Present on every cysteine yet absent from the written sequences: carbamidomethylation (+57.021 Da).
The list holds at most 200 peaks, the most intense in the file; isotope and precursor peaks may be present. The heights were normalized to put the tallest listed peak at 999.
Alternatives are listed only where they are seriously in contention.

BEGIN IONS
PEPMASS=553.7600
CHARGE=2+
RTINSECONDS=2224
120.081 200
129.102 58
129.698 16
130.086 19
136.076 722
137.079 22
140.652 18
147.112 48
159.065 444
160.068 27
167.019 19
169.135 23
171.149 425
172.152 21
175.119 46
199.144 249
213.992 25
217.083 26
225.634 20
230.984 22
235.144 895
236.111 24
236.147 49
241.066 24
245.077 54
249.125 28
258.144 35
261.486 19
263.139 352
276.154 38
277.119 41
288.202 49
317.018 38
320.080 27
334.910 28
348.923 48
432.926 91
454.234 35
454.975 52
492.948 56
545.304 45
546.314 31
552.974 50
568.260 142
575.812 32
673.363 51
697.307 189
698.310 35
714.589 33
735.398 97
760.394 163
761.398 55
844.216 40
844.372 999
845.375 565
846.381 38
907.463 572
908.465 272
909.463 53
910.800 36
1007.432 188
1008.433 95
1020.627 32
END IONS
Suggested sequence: VYFEYEEK
Confidence: strong, 90%
Explained intensity: 58%
Cleavages seen: 6 of 7
Protein match: Sec1 family domain-containing protein 1 (SCFD1, Q8WVM8)
Protein's organism: Homo sapiens
Neutral mass: 1105.505 Da
Residues the ladder does not order: Y5-E6
Fragment matches: 844.372 is y6 | 235.144 is a2 | 136.076 is imm Y | 845.375 is y6 13C | 263.139 is b2 | 120.081 is imm F | 697.307 is y5 | 1007.432 is y7 | 568.260 is y4 | 1008.433 is y7 13C | 129.102 is y1-H2O | 236.147 is a2 13C | 147.112 is y1 | 277.119 is internal FE | 276.154 is y2 | 846.381 is y6 13C2 | 698.310 is y5 13C | 258.144 is y2-H2O | 249.125 is internal FE-CO | 137.079 is imm Y 13C | 130.086 is y1-NH3

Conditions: Derived from Homo sapiens. Which fragmentation method? HCD.